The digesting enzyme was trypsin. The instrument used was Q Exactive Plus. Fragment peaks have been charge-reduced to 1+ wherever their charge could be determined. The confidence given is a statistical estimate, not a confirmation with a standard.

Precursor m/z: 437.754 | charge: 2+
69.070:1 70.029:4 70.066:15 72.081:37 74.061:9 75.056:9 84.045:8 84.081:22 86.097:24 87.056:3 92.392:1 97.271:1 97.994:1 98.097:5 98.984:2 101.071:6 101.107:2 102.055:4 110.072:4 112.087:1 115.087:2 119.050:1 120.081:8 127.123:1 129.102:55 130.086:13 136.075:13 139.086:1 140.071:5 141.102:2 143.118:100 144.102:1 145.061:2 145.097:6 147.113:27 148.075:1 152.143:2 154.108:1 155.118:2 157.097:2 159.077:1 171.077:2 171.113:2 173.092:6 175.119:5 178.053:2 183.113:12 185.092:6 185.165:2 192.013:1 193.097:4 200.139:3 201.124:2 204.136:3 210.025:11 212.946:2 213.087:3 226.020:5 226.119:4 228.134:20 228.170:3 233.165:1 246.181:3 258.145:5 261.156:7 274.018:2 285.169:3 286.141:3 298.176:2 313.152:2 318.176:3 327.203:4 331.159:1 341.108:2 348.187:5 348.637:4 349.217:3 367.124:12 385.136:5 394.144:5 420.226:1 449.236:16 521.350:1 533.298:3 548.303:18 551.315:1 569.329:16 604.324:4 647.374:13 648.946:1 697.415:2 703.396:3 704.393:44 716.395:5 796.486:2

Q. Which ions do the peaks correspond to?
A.
imm V	72.081
imm T	74.061
imm K-NH3	84.081
imm L/I	86.097
imm N	87.056
imm K	101.107
y1-H2O	129.102
y1-NH3	130.086
a1	143.118
y1	147.113
internal GV	157.097
b1	171.113
internal VT-H2O	183.113
a2	200.139
internal VT	201.124
b2	228.134
y2	261.156
b3	327.203
y3-NH3	331.159
y3	348.187
y4	449.236
y5	548.303
y6	647.374
y7	704.393

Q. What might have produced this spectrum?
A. (cam)-IGVVTSNK
Posterior probability: 0.85
Other candidates: something else, 0.15

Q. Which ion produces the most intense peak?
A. It is a1 at m/z 143.118: the first residue (I), charge 1+, minus CO.

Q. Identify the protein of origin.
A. Small ribosomal subunit protein uS17 (rpsQ, A0A1M5L8M4), residues 12 to 19.

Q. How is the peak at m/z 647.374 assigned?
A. You are looking at y6 at m/z 647.374, which corresponds to the last 6 residues (VVTSNK), charge 1+.